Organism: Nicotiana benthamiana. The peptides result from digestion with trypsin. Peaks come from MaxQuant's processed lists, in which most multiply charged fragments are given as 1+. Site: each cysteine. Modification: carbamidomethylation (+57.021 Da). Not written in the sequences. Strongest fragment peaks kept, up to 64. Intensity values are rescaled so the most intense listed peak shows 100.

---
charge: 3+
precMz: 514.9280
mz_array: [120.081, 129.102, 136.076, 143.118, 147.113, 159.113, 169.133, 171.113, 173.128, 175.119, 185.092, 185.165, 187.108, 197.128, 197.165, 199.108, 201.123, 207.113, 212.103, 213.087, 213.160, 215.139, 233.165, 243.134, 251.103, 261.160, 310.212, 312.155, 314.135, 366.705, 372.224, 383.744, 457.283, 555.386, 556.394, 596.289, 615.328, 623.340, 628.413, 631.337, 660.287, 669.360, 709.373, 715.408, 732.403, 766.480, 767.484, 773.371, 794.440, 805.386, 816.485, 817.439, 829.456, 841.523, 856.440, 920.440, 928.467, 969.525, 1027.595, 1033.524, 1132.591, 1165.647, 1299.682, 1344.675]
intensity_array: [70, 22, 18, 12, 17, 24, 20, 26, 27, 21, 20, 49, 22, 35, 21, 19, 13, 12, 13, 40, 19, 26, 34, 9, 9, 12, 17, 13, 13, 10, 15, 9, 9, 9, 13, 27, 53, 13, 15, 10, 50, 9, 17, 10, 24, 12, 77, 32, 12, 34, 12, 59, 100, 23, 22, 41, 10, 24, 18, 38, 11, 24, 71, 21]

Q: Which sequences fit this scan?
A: TPDPVLFISNHM(ox)R (high)

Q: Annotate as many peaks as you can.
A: y1 at 175.12, y5 at 660.29, y6 at 773.37, y7 at 920.44, y8 at 1033.52, y9 at 1132.59, y10^2+ at 615.33, y11 at 1344.68, b2 at 199.11, b3 at 314.14, b6 at 623.34, y5-CH4SO at 596.29, y6-CH4SO at 709.37, y7-CH4SO at 856.44, y8-CH4SO at 969.53, y10-CH4SO at 1165.65, a2 at 171.11, PVL internal at 310.21, DPV internal at 312.16, PVLF internal at 457.28, PDPVLF internal at 669.36, imm F at 120.08

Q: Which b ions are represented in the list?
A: b2, b3 and b6.

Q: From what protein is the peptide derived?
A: phosphopyruvate hydratase (LOC104228059, A0A1U7WN97, Nicotiana sylvestris), residues 28 to 40.

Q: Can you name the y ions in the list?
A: y1, y5, y6, y7, y8, y9, y10 and y11.